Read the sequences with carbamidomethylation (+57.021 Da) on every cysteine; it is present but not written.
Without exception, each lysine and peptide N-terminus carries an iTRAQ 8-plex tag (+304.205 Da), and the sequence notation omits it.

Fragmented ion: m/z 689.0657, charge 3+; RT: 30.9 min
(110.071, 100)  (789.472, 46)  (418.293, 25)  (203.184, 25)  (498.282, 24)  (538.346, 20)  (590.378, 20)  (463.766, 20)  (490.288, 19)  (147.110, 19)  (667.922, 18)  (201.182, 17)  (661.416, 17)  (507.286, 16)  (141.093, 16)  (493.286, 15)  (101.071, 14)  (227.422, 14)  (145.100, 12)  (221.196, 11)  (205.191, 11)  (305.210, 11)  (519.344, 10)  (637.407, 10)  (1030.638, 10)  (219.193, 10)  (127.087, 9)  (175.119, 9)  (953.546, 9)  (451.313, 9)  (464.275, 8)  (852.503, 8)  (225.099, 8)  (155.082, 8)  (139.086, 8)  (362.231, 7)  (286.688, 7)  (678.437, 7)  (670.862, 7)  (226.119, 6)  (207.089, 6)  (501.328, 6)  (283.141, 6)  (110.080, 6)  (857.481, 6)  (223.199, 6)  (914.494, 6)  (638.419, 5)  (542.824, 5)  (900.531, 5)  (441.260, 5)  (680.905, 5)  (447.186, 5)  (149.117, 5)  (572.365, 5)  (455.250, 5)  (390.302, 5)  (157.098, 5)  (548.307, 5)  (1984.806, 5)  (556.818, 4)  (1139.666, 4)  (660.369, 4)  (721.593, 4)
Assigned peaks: {"451.313": "y1 +K", "538.346": "y2 +S", "637.407": "y3 +V", "852.503": "y6 +GSA", "953.546": "y7 +T", "1139.666": "y9 +SV", "418.293": "b1 +I", "519.344": "b2 +T", "590.378": "b3 +A", "661.416": "b4 +A", "789.472": "b5 +Q", "463.766": "b6^2 +H", "507.286": "b7^2 +S", "556.818": "b8^2 +V", "501.328": "b2-H2O", "572.365": "b3-H2O", "455.250": "b6-NH3^2", "498.282": "b7-H2O^2", "548.307": "b8-NH3^2", "670.862": "b11-NH3^2", "390.302": "a1", "101.071": "immonium Q", "110.071": "immonium H", "305.210": "whole tag"}
Peptide matches: {"ITAAQHSVTGSAVSK": "very strong, 99%"}
Formula: C75[13C]14H153N25[15N]2O28; Precursor mass error: -1.7 ppm; Explained intensity: 52%; Backbone bonds with an ion: 12 of 14

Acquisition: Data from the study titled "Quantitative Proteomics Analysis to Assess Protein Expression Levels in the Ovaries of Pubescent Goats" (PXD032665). Sample origin: Capra hircus. Conditions of this sample: strain: Anhui white goat; material: ovary; itraq mix: prepubertal and pubertal ovaries. The digestion used trypsin. These spectra were measured on Q Exactive HF.